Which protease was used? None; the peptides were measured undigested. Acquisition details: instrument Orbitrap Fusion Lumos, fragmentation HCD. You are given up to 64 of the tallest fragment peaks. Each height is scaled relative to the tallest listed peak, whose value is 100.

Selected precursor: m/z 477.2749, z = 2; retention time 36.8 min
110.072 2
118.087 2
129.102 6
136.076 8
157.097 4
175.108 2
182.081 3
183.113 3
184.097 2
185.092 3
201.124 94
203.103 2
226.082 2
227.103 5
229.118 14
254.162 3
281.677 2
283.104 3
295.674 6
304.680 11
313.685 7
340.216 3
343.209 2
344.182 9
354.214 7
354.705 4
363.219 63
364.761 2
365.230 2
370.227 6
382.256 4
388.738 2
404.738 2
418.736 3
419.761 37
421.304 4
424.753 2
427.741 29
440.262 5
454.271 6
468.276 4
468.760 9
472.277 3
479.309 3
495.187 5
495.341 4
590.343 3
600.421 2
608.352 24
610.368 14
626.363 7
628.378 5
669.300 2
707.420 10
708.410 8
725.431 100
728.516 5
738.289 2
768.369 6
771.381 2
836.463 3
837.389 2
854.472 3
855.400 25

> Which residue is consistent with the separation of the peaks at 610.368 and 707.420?
The two peaks differ by 97.052; this matches proline (P), residue mass 97.053.

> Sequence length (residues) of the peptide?
It contains 8 residues.

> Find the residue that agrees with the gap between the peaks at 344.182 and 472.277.
The separation is 128.095, consistent with lysine (K) at residue mass 128.095.

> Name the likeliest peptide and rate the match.
DLPRKPEV (prob. 0.99)

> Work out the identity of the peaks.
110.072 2 ?
118.087 2 y(1)
129.102 6 ?
136.076 8 ?
157.097 4 ?
175.108 2 ?
182.081 3 ?
183.113 3 ?
184.097 2 ?
185.092 3 ?
201.124 94 a(2)
203.103 2 ?
226.082 2 ?
227.103 5 int. PE
229.118 14 b(2)
254.162 3 int. PR
281.677 2 ?
283.104 3 ?
295.674 6 ?
304.680 11 ?
313.685 7 ?
340.216 3 ?
343.209 2 ?
344.182 9 y(3)
354.214 7 b(6)^2
354.705 4 y(6)-NH3^2
363.219 63 y(6)^2
364.761 2 ?
365.230 2 ?
370.227 6 ?
382.256 4 int. PRK
388.738 2 ?
404.738 2 ?
418.736 3 b(7)^2
419.761 37 y(7)^2
421.304 4 ?
424.753 2 ?
427.741 29 ?
440.262 5 ?
454.271 6 y(4)-H2O
468.276 4 ?
468.760 9 parent-NH3^2
472.277 3 y(4)
479.309 3 int. PRKP
495.187 5 ?
495.341 4 int. LPRK
590.343 3 ?
600.421 2 ?
608.352 24 int. PRKPE
610.368 14 b(5)
626.363 7 ?
628.378 5 y(5)
669.300 2 ?
707.420 10 b(6)
708.410 8 y(6)-NH3
725.431 100 y(6)
728.516 5 ?
738.289 2 ?
768.369 6 ?
771.381 2 ?
836.463 3 b(7)
837.389 2 ?
854.472 3 ?
855.400 25 ?

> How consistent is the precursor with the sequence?
Compared with the calculated m/z (477.2744), the error amounts to +1.1 ppm.